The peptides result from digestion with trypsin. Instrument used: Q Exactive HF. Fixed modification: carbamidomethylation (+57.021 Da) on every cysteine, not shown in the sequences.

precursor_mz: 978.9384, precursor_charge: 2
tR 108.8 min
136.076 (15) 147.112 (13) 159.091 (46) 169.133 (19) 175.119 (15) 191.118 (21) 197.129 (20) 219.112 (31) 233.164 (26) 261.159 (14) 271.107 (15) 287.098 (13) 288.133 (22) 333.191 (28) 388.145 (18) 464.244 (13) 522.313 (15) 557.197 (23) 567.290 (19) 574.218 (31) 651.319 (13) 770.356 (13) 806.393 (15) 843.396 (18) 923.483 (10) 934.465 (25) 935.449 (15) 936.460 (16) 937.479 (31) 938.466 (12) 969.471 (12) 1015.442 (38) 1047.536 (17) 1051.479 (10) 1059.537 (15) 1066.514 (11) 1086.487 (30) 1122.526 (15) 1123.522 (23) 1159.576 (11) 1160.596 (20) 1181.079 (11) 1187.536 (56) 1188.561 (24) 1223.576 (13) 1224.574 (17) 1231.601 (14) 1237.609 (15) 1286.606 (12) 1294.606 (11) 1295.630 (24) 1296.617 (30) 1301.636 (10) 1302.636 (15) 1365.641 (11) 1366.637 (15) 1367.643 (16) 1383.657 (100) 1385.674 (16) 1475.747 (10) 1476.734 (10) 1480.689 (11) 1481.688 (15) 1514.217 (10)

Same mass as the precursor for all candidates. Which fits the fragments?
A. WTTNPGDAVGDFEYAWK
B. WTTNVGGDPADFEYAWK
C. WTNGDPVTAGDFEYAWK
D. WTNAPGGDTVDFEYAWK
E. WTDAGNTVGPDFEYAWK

It is C, WTNGDPVTAGDFEYAWK. The counts of b and y ions that match are 6 for A, 5 for B, 12 for C, 5 for D and 5 for E.

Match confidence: 0.99
Marked peaks: Imm-Y = 136.076, y1 = 147.112, Imm-W = 159.091, int(NGD) = 287.098, b2 = 288.133, y2 = 333.191, int(TNGD) = 388.145, b5-NH3 = 557.197, y4 = 567.290, b5 = 574.218, b7 = 770.356, y6 = 843.396, y8 = 1015.442, y9 = 1086.487, y10 = 1187.536, y11 = 1286.606, y12-H2O = 1365.641, y12-NH3 = 1366.637, y12-NH3 13C = 1367.643, y12 = 1383.657, y13-H2O = 1480.689, y13-H2O 13C = 1481.688
Looks chimeric with: FLEQQNQVLQTKWELLQQVDTSTR (3+, m/z 978.18): y1 = 175.119, b2 = 261.159, y4 = 464.244, y7 = 806.393, y9 = 1047.536, y12 = 1475.747